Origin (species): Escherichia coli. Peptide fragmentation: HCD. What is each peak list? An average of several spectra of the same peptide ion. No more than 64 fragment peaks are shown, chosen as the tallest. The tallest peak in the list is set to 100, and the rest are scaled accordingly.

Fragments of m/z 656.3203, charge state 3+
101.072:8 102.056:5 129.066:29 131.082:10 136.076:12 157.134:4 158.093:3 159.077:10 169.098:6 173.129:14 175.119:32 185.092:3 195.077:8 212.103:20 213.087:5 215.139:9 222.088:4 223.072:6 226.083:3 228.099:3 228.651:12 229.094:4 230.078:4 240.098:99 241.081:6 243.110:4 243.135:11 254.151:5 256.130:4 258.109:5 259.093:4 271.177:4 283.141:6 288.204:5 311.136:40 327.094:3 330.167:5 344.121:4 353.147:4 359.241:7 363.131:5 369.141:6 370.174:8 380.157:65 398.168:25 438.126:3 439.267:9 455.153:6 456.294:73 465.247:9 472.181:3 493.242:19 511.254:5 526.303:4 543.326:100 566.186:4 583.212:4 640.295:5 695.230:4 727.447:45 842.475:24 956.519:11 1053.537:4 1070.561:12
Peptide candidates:
1. Q(pyro)QASLEEQNNDALSPAIR: 99%
Mods: cyclisation to pyroglutamate on Q1
Elemental formula: C81H131N25O32
Source protein: Dihydrolipoyllysine-residue succinyltransferase component of 2-oxoglutarate dehydrogenase complex (sucB, P0AFG6)
Organism: Escherichia coli
Residues whose order the peaks leave open: Q1-Q2, E7-Q8, A12-L13
Fragment assignments: 543.326 y5 | 240.098 b2 | 456.294 y4 | 380.157 b4-H2O | 727.447 y7 | 311.136 b3 | 175.119 y1 | 398.168 b4 | 842.475 y8 | 212.103 a2 | 493.242 b5-H2O | 228.651 y4^2+ | 1070.561 y10 | 956.519 y9 | 243.135 internal LE | 131.082 internal AS-CO | 159.077 internal AS | 215.139 internal LE-CO | 439.267 y4-NH3 | 101.072 immonium Q | 370.174 a4 | 359.241 y3 | 241.081 internal EE-H2O | 223.072 b2-NH3 | 283.141 a3 | 169.098 internal PA | 640.295 b6 | 511.254 b5 | 258.109 internal EQ | 330.167 internal SLE | 288.204 y2 | 102.056 immonium E | 230.078 internal ND | 344.121 internal NND | 259.093 internal EE | 256.130 internal SPA | 243.110 internal QN | 222.088 b2-H2O | 1053.537 y10-NH3 | 526.303 y5-NH3 | 229.094 internal NN | 271.177 y2-NH3 | 472.181 internal QNND | 185.092 internal SP | 158.093 y1-NH3